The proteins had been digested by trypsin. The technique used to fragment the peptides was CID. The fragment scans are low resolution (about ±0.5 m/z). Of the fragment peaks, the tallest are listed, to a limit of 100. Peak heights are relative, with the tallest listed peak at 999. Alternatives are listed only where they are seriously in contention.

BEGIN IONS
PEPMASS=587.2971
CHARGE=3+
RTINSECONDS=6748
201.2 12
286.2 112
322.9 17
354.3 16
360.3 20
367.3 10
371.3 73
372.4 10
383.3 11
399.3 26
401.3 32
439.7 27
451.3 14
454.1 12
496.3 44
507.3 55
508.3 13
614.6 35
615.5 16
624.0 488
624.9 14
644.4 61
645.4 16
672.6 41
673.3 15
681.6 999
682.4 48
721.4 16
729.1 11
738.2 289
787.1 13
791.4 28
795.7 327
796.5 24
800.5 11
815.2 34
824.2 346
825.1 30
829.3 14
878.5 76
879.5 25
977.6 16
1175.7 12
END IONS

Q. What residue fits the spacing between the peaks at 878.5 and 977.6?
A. The residue mass of valine (V) is 99.1, which matches the gap of 99.1.

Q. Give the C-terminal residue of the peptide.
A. That is arginine (R).

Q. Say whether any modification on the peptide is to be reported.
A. No, none to report.

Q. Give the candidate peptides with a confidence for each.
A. LGDLDAPTVSFHFANR
Estimated probability: 0.99

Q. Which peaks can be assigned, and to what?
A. b3 286.2; y3 360.3; a4 371.3; b4 399.3; y7^2 439.7; b5-H2O 496.3; y4 507.3; y4 M+1 508.3; y11^2 624.0; y5 644.4; y5 M+1 645.4; y12^2 681.6; y13^2 738.2; y6 791.4; y14^2 795.7; y15-H2O^2 815.2; y15^2 824.2; y7 878.5; y7 M+1 879.5; y8 977.6; y10 1175.7